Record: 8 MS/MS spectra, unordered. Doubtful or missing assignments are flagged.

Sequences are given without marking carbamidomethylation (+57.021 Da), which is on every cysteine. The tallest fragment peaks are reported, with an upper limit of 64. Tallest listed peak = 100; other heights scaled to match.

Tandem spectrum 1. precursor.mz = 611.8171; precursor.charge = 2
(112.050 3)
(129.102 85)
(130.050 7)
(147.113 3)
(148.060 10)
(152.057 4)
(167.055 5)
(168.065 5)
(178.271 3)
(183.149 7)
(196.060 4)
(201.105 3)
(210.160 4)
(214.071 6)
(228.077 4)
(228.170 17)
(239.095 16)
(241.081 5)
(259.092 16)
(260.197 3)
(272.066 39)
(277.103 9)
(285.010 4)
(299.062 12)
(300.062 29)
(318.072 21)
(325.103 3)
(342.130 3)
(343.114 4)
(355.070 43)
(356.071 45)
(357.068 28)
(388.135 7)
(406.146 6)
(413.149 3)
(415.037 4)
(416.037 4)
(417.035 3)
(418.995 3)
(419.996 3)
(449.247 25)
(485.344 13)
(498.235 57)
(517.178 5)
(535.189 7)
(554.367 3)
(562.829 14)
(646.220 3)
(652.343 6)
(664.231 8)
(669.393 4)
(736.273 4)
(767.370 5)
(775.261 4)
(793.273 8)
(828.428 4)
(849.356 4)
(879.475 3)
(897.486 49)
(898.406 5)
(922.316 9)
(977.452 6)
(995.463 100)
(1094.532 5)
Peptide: KVPMDS(+79.97)PKLK
Confidence in the match: 0.99
Modified residues: phosphorylation on S6 | Calculated mass: 1221.6192 Da | Bonds covered: 8 of 9
Ion assignments: 995.463: y8; 129.102: y1-H2O; 498.235: y8^2+; 897.486: y8-H3PO4; 449.247: y8-H3PO4^2+; 228.170: b2; 562.829: precursor-H3PO4^2+; 485.344: y4; 977.452: y8-H2O; 652.343: y5; 898.406: y7; 1094.532: y9; 767.370: y6; 669.393: y6-H3PO4; 210.160: b2-H2O; 736.273: internal-PMDS(+79.97)PK; 260.197: y2; 554.367: y5-H3PO4; 147.113: y1

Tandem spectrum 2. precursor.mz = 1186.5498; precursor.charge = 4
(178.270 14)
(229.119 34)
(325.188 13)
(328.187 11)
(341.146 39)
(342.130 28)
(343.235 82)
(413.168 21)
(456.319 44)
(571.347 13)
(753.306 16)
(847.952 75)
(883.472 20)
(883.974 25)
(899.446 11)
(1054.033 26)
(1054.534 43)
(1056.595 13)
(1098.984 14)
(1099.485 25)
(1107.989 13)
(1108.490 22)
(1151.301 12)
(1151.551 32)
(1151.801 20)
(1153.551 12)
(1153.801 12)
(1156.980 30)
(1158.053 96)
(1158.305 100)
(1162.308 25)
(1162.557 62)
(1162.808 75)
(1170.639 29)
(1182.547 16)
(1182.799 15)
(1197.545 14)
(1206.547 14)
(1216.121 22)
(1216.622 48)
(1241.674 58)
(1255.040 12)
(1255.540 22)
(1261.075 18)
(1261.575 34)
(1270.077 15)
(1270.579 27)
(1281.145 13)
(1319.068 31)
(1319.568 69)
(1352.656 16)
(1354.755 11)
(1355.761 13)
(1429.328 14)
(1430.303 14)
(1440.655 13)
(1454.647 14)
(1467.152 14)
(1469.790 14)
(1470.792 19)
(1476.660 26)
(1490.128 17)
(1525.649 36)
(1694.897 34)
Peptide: no confident match

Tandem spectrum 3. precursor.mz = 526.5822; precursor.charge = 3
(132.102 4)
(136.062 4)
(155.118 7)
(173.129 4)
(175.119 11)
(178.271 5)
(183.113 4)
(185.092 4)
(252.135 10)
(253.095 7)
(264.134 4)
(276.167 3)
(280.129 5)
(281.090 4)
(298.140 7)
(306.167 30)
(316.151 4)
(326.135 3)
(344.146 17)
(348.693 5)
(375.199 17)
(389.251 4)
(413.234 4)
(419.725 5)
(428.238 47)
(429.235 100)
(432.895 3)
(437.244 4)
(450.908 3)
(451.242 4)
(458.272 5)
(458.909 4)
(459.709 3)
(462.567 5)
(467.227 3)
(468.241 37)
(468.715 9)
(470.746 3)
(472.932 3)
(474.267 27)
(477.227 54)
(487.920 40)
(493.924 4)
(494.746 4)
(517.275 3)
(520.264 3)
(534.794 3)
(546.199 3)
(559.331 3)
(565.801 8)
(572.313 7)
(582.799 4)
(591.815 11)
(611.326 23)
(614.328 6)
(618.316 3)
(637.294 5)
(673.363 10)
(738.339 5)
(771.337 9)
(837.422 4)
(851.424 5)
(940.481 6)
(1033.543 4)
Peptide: (+42.01)-SS(+79.97)VNKDTIHVAER
Confidence in the match: 0.65
Other possibilities: (+42.01)-S(+79.97)SVNKDTIHVAER (confidence 0.35)
Localization is not certain.
Ion assignments for the leading candidate: 306.167: y5^2+; 474.267: y4; 611.326: y5; 375.199: y3; 175.119: y1; 591.815: y10^2+; 298.140: b3-H3PO4; 940.481: y8; 413.234: y7^2+; 493.924: precursor-H3PO4^3+; 470.746: y8^2+; 534.794: y9^2+; 467.227: internal-DTIH

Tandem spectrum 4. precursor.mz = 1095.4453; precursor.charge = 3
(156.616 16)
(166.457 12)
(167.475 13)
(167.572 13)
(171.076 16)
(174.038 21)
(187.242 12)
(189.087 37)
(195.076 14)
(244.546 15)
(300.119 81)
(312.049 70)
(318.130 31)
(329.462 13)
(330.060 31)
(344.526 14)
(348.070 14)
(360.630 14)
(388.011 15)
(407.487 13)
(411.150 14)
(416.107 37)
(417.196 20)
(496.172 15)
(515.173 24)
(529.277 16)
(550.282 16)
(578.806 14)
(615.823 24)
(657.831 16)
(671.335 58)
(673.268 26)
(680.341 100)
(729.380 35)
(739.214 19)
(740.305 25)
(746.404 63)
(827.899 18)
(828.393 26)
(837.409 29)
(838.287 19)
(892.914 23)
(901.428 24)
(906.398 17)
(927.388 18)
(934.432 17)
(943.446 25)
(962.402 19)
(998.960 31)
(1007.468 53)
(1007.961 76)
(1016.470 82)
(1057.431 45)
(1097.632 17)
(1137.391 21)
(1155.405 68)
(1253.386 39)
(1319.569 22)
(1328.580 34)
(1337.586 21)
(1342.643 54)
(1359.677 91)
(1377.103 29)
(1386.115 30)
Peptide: unidentified

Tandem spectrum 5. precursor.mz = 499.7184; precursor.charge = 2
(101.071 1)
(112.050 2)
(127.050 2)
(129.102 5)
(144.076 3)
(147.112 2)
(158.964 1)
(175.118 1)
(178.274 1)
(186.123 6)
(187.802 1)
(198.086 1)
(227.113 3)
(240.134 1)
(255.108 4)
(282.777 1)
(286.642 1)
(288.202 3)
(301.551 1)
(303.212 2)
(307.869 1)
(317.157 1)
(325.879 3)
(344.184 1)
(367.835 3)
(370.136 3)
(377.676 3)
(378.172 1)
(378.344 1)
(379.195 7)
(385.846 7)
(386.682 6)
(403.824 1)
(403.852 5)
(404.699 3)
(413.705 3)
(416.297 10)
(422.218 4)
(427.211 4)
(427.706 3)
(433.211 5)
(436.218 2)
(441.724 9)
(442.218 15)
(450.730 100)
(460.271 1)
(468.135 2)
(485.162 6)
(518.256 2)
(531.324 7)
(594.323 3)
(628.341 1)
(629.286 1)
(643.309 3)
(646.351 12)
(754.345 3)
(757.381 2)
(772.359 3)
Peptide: not identified

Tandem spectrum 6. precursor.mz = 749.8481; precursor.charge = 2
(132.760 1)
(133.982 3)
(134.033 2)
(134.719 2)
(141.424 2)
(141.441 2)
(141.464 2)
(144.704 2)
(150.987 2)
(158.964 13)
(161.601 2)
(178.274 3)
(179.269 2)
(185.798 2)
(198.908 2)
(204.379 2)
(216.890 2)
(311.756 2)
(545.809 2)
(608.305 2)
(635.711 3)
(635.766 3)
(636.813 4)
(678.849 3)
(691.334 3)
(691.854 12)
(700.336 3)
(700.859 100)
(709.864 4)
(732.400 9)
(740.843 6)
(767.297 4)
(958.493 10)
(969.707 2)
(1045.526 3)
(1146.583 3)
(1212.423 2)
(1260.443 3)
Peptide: no peptide assigned

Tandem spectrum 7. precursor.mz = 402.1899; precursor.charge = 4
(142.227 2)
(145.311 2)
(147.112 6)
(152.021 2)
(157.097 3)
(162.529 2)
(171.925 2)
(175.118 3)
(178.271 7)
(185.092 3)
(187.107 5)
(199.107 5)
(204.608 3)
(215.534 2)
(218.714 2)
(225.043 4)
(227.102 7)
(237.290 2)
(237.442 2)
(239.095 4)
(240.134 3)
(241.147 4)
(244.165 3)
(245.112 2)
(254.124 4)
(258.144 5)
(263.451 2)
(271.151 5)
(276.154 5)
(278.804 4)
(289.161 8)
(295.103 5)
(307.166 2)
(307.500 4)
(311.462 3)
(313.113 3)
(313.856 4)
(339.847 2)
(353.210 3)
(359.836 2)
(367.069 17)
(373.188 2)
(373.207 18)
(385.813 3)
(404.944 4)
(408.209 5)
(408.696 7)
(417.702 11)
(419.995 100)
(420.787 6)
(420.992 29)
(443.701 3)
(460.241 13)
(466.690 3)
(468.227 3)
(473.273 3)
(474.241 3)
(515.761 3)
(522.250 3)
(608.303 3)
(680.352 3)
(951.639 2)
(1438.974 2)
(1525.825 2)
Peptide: NRHNS(+79.97)KDITSPEK
Confidence in the match: 0.98
Modified residues: phosphorylation on S5 | Calculated mass: 1604.7308 Da | Bonds covered: 8 of 12
Ion assignments: 373.207: y3; 460.241: y4; 417.702: b7-H3PO4^2+; 147.112: y1; 271.151: b2; 276.154: y2; 258.144: y2-H2O; 408.209: b3; 187.107: y3^2+; 254.124: b2-NH3; 466.690: b7^2+; 522.250: b4; 311.462: b7^3+; 474.241: b8-H3PO4^2+; 204.608: b3^2+

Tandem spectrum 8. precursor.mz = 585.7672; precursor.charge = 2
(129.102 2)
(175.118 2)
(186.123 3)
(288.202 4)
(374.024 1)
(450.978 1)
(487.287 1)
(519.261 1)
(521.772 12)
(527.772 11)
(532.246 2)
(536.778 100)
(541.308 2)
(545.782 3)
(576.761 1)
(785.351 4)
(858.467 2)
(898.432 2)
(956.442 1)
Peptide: unassigned

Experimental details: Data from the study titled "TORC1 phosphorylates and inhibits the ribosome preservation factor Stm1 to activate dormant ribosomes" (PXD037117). Organisms in this study: Saccharomyces cerevisiae and Homo sapiens. Instrument of acquisition: Orbitrap Fusion Lumos.